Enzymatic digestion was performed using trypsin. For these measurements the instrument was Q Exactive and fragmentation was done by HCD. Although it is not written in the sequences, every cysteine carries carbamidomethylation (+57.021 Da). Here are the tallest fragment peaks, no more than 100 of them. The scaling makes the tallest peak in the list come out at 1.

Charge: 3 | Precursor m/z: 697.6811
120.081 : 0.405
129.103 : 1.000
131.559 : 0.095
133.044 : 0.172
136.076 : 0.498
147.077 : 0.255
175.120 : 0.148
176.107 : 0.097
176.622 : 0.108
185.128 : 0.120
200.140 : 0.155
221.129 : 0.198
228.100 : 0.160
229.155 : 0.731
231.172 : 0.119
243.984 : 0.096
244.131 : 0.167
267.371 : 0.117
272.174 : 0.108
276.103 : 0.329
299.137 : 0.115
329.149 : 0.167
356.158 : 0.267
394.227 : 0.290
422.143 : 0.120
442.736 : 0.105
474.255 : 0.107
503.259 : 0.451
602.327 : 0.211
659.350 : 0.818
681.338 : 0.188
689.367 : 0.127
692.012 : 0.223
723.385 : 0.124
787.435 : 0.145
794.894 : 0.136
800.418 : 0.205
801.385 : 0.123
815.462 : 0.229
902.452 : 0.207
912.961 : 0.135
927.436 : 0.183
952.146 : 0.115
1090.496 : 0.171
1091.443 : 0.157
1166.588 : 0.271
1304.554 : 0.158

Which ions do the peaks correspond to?
175.120: y1 +R
272.174: y2 +P
503.259: y5 +GSS
602.327: y6 +V
659.350: y7 +G
787.435: y8 +K
394.227: y8++
800.418: y15++
927.436: b8
1090.496: b9 +Y
794.894: b14++
442.736: y9-H2O++
912.961: y17-H2O++
221.129: a2
692.012: p-NH3+++
244.131: int DK
329.149: int GSSP
120.081: Imm-F
136.076: Imm-Y

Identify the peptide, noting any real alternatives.
FTQDHQGIYVDKGVGSSPR
Chance of being right: 0.99

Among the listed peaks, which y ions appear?
y1, y2, y5, y6, y7, y8 and y15.